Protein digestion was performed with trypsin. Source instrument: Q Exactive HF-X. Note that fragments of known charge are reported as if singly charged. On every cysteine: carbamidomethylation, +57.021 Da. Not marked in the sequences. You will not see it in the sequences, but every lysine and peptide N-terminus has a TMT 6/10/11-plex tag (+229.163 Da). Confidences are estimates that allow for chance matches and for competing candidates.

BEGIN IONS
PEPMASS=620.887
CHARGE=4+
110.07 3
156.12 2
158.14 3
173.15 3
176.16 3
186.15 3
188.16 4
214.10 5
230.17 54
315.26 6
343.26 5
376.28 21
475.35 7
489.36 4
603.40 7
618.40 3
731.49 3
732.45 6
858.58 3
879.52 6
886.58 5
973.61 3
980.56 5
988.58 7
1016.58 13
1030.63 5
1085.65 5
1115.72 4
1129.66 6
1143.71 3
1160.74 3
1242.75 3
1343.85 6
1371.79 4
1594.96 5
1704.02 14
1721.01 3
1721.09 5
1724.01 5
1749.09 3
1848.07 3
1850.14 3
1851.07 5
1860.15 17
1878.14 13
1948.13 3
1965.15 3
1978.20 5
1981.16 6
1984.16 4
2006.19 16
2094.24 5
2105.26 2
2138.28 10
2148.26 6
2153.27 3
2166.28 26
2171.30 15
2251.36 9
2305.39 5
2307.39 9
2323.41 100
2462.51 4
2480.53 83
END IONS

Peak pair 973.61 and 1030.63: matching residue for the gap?
For a gap of 57.02, the match is glycine (G), with residue mass 57.02.

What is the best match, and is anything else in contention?
IGKESGLKTFEQVK
Match confidence: high
Alternative assignments: none in contention

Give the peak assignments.
2480.53 = parent, 230.17 = cleaved tag, 376.28 = y1, 2006.19 = b12, 1878.14 = b11, 2138.28 = y13, 603.40 = y3, 475.35 = y2, 315.26 = a1, 732.45 = y4, 879.52 = y5, 980.56 = y6, 1594.96 = y10, 343.26 = b1, 1724.01 = y11, 1721.09 = a10, 886.58 = b4, 1030.63 = b6, 1978.20 = a12, 1115.72 = a7, 1850.14 = a11, 1143.71 = b7, 1749.09 = b10, 973.61 = b5, 858.58 = a4, 2105.26 = b13

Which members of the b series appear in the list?
b1, b4, b5, b6, b7, b10, b11, b12 and b13.

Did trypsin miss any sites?
After K3 and K8; 2 in total.

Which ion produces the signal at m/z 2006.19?
The signal at m/z 2006.19 is annotated b12: the first 12 residues (IGKESGLKTFEQ), charge 1+.

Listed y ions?
y1, y2, y3, y4, y5, y6, y10, y11 and y13.